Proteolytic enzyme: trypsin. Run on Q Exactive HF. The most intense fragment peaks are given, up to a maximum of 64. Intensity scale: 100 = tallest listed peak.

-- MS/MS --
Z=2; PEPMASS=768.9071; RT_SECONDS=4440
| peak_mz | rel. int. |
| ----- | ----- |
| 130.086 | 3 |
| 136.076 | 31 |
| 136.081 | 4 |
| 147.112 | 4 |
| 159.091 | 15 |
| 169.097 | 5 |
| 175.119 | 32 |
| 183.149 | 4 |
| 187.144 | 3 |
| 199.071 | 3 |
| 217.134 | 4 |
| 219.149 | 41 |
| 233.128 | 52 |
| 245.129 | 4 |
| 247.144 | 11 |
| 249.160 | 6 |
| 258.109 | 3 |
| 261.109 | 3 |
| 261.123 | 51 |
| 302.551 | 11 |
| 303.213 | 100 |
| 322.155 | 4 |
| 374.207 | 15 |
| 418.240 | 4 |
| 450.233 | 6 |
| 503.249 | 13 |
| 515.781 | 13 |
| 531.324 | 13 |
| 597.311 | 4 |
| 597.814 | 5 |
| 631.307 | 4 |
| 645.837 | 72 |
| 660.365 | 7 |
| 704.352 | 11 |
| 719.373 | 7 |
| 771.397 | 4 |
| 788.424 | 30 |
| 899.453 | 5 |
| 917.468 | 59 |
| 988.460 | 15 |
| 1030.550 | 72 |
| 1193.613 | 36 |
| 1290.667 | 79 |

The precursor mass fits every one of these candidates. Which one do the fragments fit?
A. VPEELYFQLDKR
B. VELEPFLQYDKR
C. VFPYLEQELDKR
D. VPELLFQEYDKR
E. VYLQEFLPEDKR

Choice C (VFPYLEQELDKR).

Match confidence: 99%
Marked peaks:
ion	m/z
y1	175.12
y2	303.21
y3	418.24
y4	531.32
y5	660.37
y6	788.42
y7	917.47
y8	1030.55
y8^2	515.78
y9	1193.61
y9^2	597.31
y10	1290.67
y10^2	645.84
y11^2	719.37
b2	247.14
y6-17	771.40
y7-18	899.45
y7-18^2	450.23
a2	219.15
int(FP-28)	217.13
int(PY-28)	233.13
int(FP)	245.13
int(EQ)	258.11
int(PY)	261.12
int(PYL)	374.21
int(PYLE)	503.25
int(PYLEQ)	631.31
imm. Y	136.08
y9^2 13C	597.81